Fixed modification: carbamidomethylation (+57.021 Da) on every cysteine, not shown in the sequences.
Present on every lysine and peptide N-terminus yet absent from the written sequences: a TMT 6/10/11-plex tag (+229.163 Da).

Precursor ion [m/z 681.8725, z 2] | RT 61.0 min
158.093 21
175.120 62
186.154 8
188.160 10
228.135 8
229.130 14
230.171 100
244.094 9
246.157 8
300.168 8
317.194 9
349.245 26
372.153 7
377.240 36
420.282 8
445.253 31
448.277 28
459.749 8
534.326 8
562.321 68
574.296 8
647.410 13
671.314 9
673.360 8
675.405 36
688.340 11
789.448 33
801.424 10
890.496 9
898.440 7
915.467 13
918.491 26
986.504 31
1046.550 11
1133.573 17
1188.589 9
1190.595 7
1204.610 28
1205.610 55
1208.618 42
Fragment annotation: 158.09 (y1-NH3); 175.12 (y1); 228.14 (NL internal); 229.13 (y2-NH3); 230.17 (whole tag); 244.09 (NE internal); 246.16 (y2); 300.17 (y3-NH3); 317.19 (y3); 349.25 (a1); 372.15 (NEQ internal); 377.24 (b1); 420.28 (a2); 445.25 (y4); 448.28 (b2); 534.33 (a3); 562.32 (b3); 574.30 (y5); 647.41 (a4); 671.31 (y6-NH3); 673.36 (p-NH3(2+)); 675.41 (b4); 688.34 (y6); 789.45 (b5); 801.42 (y7); 890.50 (a6); 898.44 (y8-NH3); 915.47 (y8); 918.49 (b6); 986.50 (y9); 1046.55 (b7)
Proposed sequence: FANLNEQAAR
Confidence in the match: 0.99
Modified residues: only the fixed ones
Molecular formula: C56[13C]4H96N17[15N]O18
Calculated mass: 1361.7255 Da
Share of listed intensity explained: 79%
Bonds covered: 9 of 9
Protein: Alpha-internexin (Ina, P46660)
Position in protein: 291-300
Taxon: Mus musculus
Observed mass: 1361.730 Da

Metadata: Material from Mus musculus was analysed. Digested with trypsin. Acquisition was done on Orbitrap Fusion Lumos.